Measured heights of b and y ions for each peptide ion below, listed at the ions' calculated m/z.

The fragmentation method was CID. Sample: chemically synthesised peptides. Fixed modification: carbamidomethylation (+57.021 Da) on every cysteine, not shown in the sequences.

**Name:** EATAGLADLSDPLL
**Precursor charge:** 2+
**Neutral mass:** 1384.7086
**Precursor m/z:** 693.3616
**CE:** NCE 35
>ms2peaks
peak(245.19, 81) (y2)
peak(302.13, 48) (b3)
peak(342.24, 564) (y3)
peak(373.17, 48) (b4)
peak(430.19, 32) (b5)
peak(457.27, 564) (y4)
peak(543.28, 500) (b6)
peak(544.30, 709) (y5)
peak(614.31, 628) (b7)
peak(657.38, 596) (y6)
peak(729.34, 467) (b8)
peak(772.41, 532) (y7)
peak(842.43, 725) (b9)
peak(843.45, 999) (y8)
peak(929.46, 741) (b10)
peak(956.53, 48) (y9)
peak(1013.55, 113) (y10)
peak(1044.48, 918) (b11)
peak(1084.59, 97) (y11)
peak(1141.54, 274) (b12)
peak(1254.62, 274) (b13)
peak(1256.67, 16) (y13)

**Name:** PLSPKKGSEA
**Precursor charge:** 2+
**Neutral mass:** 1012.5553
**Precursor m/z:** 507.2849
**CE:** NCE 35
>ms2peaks
peak(211.14, 410) (b2)
peak(246.13, 10) (y5++)
peak(298.18, 410) (b3)
peak(354.72, 10) (b7++)
peak(358.70, 70) (y7++)
peak(363.15, 50) (y4)
peak(398.24, 30) (b8++)
peak(402.22, 969) (y8++)
peak(458.76, 180) (y9++)
peak(462.76, 320) (b9++)
peak(491.25, 140) (y5)
peak(523.32, 10) (b5)
peak(619.34, 80) (y6)
peak(651.42, 60) (b6)
peak(708.44, 30) (b7)
peak(716.39, 699) (y7)
peak(795.47, 20) (b8)
peak(803.43, 999) (y8)
peak(916.51, 50) (y9)

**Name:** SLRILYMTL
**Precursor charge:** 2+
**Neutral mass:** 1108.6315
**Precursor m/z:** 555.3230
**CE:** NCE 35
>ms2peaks
peak(233.15, 210) (y2)
peak(357.22, 50) (b3)
peak(364.19, 130) (y3)
peak(439.25, 20) (b7++)
peak(455.26, 20) (y7++)
peak(470.31, 30) (b4)
peak(489.78, 749) (b8++)
peak(511.81, 40) (y8++)
peak(527.25, 999) (y4)
peak(583.39, 330) (b5)
peak(640.34, 20) (y5)
peak(746.46, 210) (b6)
peak(753.42, 50) (y6)
peak(877.50, 300) (b7)
peak(909.52, 20) (y7)
peak(978.54, 120) (b8)

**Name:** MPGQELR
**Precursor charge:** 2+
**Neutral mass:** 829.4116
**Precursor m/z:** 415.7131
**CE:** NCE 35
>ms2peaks
peak(175.12, 20) (y1)
peak(229.10, 50) (b2)
peak(286.12, 10) (b3)
peak(288.20, 180) (y2)
peak(301.67, 10) (y5++)
peak(350.19, 999) (y6++)
peak(543.22, 110) (b5)
peak(545.30, 30) (y4)
peak(602.33, 300) (y5)
peak(699.38, 539) (y6)

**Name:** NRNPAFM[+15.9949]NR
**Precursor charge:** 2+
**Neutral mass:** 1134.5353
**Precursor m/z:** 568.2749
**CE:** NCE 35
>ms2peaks
peak(175.12, 100) (y1)
peak(271.15, 100) (b2)
peak(385.19, 200) (b3)
peak(424.20, 200) (b7++)
peak(433.20, 999) (y7++)
peak(481.22, 100) (b8++)
peak(511.25, 300) (y8++)
peak(553.28, 799) (b5)
peak(654.30, 200) (y5)
peak(700.35, 100) (b6)
peak(751.36, 200) (y6)
peak(865.40, 100) (y7)
peak(961.43, 100) (b8)

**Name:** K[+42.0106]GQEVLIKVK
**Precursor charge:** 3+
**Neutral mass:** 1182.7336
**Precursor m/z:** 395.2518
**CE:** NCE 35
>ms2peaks
peak(147.11, 50) (y1)
peak(228.13, 130) (b2)
peak(243.12, 40) (b4++)
peak(244.18, 130) (y4++)
peak(246.18, 110) (y2)
peak(292.66, 80) (b5++)
peak(300.73, 360) (y5++)
peak(349.20, 40) (b6++)
peak(350.26, 420) (y6++)
peak(356.19, 200) (b3)
peak(374.28, 320) (y3)
peak(405.74, 40) (b7++)
peak(414.78, 40) (y7++)
peak(469.79, 220) (b8++)
peak(478.81, 80) (y8++)
peak(485.24, 999) (b4)
peak(487.36, 989) (y4)
peak(507.32, 240) (y9++)
peak(519.32, 70) (b9++)
peak(584.30, 649) (b5)
peak(600.44, 819) (y5)
peak(697.39, 150) (b6)
peak(699.51, 30) (y6)
peak(810.47, 60) (b7)
peak(828.56, 10) (y7)

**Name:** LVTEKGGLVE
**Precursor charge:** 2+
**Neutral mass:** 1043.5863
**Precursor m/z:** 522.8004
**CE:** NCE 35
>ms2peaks
peak(148.06, 10) (y1)
peak(213.16, 270) (b2)
peak(247.13, 70) (y2)
peak(314.21, 40) (b3)
peak(360.21, 10) (y3)
peak(366.20, 10) (y7++)
peak(399.74, 20) (b8++)
peak(416.72, 100) (y8++)
peak(417.23, 20) (y4)
peak(443.25, 30) (b4)
peak(449.27, 110) (b9++)
peak(466.26, 20) (y9++)
peak(474.26, 30) (y5)
peak(571.34, 20) (b5)
peak(602.35, 50) (y6)
peak(685.39, 30) (b7)
peak(731.39, 70) (y7)
peak(798.47, 130) (b8)
peak(832.44, 999) (y8)
peak(897.54, 280) (b9)
peak(931.51, 10) (y9)

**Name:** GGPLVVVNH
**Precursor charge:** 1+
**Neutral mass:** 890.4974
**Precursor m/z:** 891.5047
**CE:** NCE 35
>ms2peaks
peak(270.12, 80) (y2)
peak(325.19, 50) (b4)
peak(369.19, 310) (y3)
peak(424.26, 370) (b5)
peak(468.26, 370) (y4)
peak(523.32, 889) (b6)
peak(567.32, 140) (y5)
peak(622.39, 999) (b7)
peak(680.41, 30) (y6)
peak(736.44, 270) (b8)
peak(777.46, 220) (y7)
peak(834.48, 40) (y8)

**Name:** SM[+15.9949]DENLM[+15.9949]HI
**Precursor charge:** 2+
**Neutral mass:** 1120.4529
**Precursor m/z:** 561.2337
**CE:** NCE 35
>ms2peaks
peak(235.07, 160) (b2)
peak(269.16, 110) (y2)
peak(322.17, 30) (y5++)
peak(350.10, 110) (b3)
peak(386.69, 40) (y6++)
peak(416.20, 260) (y3)
peak(444.20, 999) (y7++)
peak(479.14, 140) (b4)
peak(495.69, 599) (b8++)
peak(517.72, 110) (y8++)
peak(529.28, 799) (y4)
peak(593.19, 50) (b5)
peak(643.32, 230) (y5)
peak(706.27, 70) (b6)
peak(772.37, 250) (y6)
peak(853.31, 30) (b7)
peak(887.39, 789) (y7)
peak(990.37, 20) (b8)